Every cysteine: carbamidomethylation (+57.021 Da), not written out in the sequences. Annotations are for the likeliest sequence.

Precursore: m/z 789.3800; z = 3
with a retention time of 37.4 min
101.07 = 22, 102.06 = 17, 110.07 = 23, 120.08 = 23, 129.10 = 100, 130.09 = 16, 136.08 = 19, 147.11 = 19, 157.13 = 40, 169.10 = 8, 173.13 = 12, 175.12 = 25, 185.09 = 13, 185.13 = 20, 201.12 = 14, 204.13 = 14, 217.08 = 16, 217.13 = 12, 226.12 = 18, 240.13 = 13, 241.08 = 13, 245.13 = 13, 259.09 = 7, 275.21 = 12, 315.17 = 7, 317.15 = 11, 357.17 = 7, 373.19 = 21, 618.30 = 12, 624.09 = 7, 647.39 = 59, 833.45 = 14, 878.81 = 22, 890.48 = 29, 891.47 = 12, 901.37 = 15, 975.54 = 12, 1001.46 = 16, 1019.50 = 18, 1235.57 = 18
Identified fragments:
147.11 y1 +K
275.21 y2 +K
647.39 y5 +PFQ
833.45 y7 +GE
890.48 y8 +G
1019.50 y9 +E
1235.57 y11 +SE
618.30 y11++
129.10 y1-H2O
130.09 y1-NH3
226.12 b4-H2O++
901.37 b8-H2O
101.07 a1
373.19 internal KPM(ox)
102.06 imm E
120.08 imm F
Peptide call: QDKPM(ox)DTSVLSEEGGEPFQKK
Match confidence: fairly confident
Mods: oxidation on M5
Formula: C100H160N26O38S
Calculated mass: 2365.1108 Da
Mass error: +3.1 ppm
Share of listed intensity explained: 54%
Bond coverage: 7 of 20
Protein: TP53-binding protein 1 (TP53BP1, Q12888)
Location: 388-408
Taxon: Homo sapiens
Precursor neutral mass: 2365.118 Da

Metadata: Sample from Homo sapiens. Sample conditions: strain: primary human umbilical vein endothelial cells (HUVEC); material: cells; extract: nuclear protein fraction; treatment: untreated control; method: Q Exactive, data-dependent label-free. Protein cleavage by trypsin. Fragmentation mode: HCD.